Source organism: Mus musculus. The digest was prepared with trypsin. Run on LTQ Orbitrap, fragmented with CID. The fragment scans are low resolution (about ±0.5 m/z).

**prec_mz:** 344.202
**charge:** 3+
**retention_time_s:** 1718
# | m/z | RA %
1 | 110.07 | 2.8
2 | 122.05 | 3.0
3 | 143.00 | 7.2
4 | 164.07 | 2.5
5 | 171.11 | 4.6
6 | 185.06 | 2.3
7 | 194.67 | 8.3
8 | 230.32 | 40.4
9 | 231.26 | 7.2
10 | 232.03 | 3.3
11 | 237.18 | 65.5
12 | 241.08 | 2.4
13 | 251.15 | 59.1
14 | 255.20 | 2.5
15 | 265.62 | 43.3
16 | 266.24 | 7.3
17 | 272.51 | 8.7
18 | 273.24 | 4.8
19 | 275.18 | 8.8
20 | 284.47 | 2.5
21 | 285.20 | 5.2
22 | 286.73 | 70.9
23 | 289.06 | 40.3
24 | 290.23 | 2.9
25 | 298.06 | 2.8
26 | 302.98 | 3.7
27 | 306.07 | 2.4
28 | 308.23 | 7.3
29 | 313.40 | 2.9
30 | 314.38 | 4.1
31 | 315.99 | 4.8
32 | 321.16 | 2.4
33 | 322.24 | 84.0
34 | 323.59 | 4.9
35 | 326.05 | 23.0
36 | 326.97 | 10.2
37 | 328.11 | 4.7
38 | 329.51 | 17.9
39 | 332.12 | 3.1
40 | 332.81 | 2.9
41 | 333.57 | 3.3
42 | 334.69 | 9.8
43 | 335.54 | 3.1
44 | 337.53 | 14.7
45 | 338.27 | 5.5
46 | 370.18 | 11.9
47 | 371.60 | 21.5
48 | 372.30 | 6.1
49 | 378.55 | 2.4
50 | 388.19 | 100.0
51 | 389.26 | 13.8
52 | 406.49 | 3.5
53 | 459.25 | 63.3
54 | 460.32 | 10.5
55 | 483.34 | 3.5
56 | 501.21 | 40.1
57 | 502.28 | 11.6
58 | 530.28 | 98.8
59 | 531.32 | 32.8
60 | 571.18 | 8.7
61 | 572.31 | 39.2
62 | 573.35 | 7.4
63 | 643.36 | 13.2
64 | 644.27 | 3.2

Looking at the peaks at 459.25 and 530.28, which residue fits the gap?
The residue mass of alanine (A) is 71.04, which matches the gap of 71.03.

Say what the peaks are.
{"289.06": "y2", "459.25": "y4", "230.32": "y4(2+)", "530.28": "y5", "265.62": "y5(2+)", "275.18": "b2", "501.21": "b4", "251.15": "b4(2+)", "572.31": "b5", "286.73": "b5(2+)", "371.60": "b7(2+)", "194.67": "b3(2+) or y3(2+)", "322.24": "y6(2+) or b6(2+)", "370.18": "b3-H2O or y3-H2O", "388.19": "y3 or b3", "643.36": "y6 or b6", "460.32": "y4+i", "502.28": "b4+i", "531.32": "y5+i", "573.35": "b5+i"}

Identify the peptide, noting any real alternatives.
{"HHLLAAVNR": "almost certain"}

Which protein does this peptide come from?
Tetratricopeptide repeat protein 9C (Ttc9c, Q810A3), residues 129 to 137.

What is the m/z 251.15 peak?
The annotation at m/z 251.15 is b4(2+), which stands for the first 4 residues (HHLL), charge 2+.